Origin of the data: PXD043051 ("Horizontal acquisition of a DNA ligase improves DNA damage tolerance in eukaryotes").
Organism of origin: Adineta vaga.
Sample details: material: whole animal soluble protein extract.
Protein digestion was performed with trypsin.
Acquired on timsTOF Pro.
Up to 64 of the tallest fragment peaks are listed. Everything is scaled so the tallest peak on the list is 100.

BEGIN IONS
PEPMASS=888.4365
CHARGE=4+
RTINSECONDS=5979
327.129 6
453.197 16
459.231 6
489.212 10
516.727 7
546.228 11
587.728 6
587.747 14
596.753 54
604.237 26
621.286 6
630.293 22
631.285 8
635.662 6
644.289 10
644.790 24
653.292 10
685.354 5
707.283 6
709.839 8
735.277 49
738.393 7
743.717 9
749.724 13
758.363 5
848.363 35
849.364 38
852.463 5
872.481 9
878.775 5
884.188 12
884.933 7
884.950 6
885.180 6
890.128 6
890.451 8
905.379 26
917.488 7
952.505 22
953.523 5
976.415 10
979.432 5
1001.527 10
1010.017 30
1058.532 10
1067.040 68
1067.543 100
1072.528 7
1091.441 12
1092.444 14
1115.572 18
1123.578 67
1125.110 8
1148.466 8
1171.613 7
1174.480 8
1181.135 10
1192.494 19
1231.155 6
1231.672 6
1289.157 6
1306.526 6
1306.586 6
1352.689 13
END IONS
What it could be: {"SHTDYMIGADTLLNDAEDLFTLIESNEGKPLK": "90%"}
Modifications: none | Calculated monoisotopic mass: 3549.7185 Da | Matched intensity: 71% | Cleavages seen: 14 of 31 | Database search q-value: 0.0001 | Order taken from the database: S1-Y5, A16-E17, D18-I23, S25-K32
Annotation: 453.197 (b8++) | 546.228 (b10++) | 587.747 (b11-H2O++) | 596.753 (b11++) | 604.237 (b5+) | 644.289 (b12-H2O++) | 653.292 (b12++) | 707.283 (a6+) | 709.839 (b13++) | 735.277 (b6+) | 848.363 (b7+) | 849.364 (b7+ isotope) | 852.463 (y15++) | 872.481 (y8+) | 884.188 (precursor-NH3++++) | 905.379 (b8+) | 952.505 (y17++) | 976.415 (b9+) | 1001.527 (y9+) | 1010.017 (y18++) | 1058.532 (y19-NH3++) | 1067.040 (y19++) | 1067.543 (y19++ isotope) | 1091.441 (b10+) | 1092.444 (b10+ isotope) | 1123.578 (y20++) | 1171.613 (y21-NH3++) | 1174.480 (b11-H2O+) | 1192.494 (b11+)